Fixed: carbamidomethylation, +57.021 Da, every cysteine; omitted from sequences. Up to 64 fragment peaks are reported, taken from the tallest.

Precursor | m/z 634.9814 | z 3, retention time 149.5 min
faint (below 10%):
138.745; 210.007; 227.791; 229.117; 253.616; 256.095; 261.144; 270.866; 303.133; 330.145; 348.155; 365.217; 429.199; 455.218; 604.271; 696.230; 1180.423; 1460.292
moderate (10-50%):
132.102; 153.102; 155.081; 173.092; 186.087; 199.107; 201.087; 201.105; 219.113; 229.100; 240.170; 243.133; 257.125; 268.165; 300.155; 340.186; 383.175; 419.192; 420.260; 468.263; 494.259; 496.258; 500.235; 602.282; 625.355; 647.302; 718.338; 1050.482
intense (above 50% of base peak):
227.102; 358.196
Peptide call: AEVEAFAGQFPMPGLPEL
Confidence: 99%
Chemical formula: C88H131N19O26S | Error: -0.5 ppm | Bond coverage: 11 of 17 | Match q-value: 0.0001 | Source protein: Serine hydroxymethyltransferase (SHMT1, A0A671WIA5) | Position in protein: 468-485 | Residues whose order the peaks leave open: A1-E2, G8-F10, P11-M12, P13-L15
Interpreted peaks:
- 132.102: y1
- 155.081: int. PG
- 173.092: a2
- 186.087: int. GQ
- 199.107: int. PE-28
- 201.087: b2
- 201.105: int. PM-28
- 219.113: int. AF
- 227.102: int. PE
- 229.100: int. PM
- 229.117: int. EV
- 243.133: y2-18
- 257.125: int. AGQ
- 261.144: y2
- 268.165: int. PGL
- 300.155: b3
- 330.145: int. EAF-18
- 340.186: y3-18
- 348.155: int. EAF
- 358.196: y3
- 365.217: int. PGLP
- 383.175: int. PMPG
- 419.192: int. EAFA
- 429.199: b4
- 494.259: int. PGLPE
- 496.258: int. PMPGL
- 500.235: b5
- 625.355: y6
- 647.302: b6
- 718.338: b7
- 1050.482: b10

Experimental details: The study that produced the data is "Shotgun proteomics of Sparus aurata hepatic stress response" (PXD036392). Sample from Sparus aurata. The digestion used trypsin. Analysis was carried out on Q Exactive.